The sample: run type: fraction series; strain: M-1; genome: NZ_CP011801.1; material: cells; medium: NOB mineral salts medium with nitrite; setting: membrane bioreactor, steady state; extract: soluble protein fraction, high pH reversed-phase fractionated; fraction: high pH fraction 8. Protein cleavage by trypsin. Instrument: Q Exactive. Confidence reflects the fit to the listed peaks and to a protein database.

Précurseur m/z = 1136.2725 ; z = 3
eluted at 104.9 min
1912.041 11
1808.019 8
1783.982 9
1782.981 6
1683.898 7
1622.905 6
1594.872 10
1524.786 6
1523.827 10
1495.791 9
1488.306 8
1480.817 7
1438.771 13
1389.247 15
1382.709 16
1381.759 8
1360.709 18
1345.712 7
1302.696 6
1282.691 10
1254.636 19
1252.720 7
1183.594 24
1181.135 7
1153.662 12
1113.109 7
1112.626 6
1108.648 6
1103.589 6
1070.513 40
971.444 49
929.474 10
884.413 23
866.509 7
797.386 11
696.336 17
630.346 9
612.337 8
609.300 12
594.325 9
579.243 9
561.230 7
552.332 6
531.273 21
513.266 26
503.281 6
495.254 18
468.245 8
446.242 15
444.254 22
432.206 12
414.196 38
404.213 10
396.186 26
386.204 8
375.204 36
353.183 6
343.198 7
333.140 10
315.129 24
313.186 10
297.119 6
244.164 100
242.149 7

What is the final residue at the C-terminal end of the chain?
Residue: lysine (K).

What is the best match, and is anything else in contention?
STGSVVVSSLEGTRPILVELQALVSSTSYAMPK [0.99]

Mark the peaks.
244.164 y2
375.204 y3
446.242 y4
609.300 y5
696.336 y6
797.386 y7
884.413 y8
971.444 y9
1070.513 y10
1183.594 y11
1254.636 y12
1382.709 y13
1495.791 y14
1181.135 y22^2
1345.712 y25^2
1389.247 y26^2
1438.771 y27^2
1488.306 y28^2
333.140 b4
432.206 b5
531.273 b6
630.346 b7
1360.709 b14
1683.898 b17
1782.981 b18
1912.041 b19
1112.626 b22^2
315.129 b4-18
414.196 b5-18
513.266 b6-18
612.337 b7-18
1103.589 b22-18^2
404.213 a5
503.281 a6
242.149 internal LQ
313.186 internal LQA
343.198 internal GSVV
1783.982 b18+i

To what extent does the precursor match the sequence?
With a calculated m/z of 1136.2761, the error comes to -3.2 ppm.

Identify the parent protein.
DNA repair protein RadA (radA, A0A0K2GBC9), residues 288 to 320.

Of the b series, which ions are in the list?
b4, b5, b6, b7, b14, b17, b18, b19 and b22.

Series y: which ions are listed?
y2, y3, y4, y5, y6, y7, y8, y9, y10, y11, y12, y13, y14, y22, y25, y26, y27 and y28.